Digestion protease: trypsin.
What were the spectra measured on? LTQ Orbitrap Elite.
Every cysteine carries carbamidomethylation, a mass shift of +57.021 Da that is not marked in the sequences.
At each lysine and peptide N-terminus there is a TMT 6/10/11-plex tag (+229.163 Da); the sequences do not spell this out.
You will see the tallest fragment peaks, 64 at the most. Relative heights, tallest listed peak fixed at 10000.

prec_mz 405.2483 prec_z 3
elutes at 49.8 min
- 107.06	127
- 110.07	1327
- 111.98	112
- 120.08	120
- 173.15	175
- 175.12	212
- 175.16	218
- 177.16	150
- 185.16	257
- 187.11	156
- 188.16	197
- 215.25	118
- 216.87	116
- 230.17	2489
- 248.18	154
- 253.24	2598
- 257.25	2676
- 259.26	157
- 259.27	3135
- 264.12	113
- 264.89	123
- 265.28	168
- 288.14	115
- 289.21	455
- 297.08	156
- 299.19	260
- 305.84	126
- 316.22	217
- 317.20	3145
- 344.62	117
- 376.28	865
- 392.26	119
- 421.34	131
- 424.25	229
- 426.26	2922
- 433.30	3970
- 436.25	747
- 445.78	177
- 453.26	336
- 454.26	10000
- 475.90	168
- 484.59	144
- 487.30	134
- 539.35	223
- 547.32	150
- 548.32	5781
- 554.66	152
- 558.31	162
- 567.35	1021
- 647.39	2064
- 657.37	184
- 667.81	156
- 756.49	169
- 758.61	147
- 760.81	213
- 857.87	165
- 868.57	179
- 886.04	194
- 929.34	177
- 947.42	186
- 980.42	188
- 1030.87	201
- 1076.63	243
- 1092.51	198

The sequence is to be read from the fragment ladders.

The precursor appears at m/z 405.2483 with charge 3+; its neutral mass is 1212.723 Da.

y series, C-terminal residue first, counted from water plus a proton (19.018):
y1 376.28: +357.26 = K(+229.16)
y2 433.30: +57.02 = G
y3 548.32: +115.02 = D
y4 647.39: +99.07 = V
From the end of the y ladder to the whole peptide (MH+): 566.34 = unidentified residues

We read the b series from the N-terminus, starting from a proton (1.007):
b1 317.20: +316.19 = S with the terminal +229.16
b2 454.26: +137.06 = H
b3 567.35: +113.09 = L/I

Match: SHLVDGK, calculated mass 1212.723 Da. The mass differences alone cannot distinguish L from I.

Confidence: 99%
Ion assignments: 454.26: b2, 548.32: y3, 433.30: y2, 317.20: b1, 426.26: a2, 230.17: whole tag, 647.39: y4, 110.07: immonium H, 567.35: b3, 376.28: y1, 436.25: b2-H2O, 289.21: a1, 539.35: a3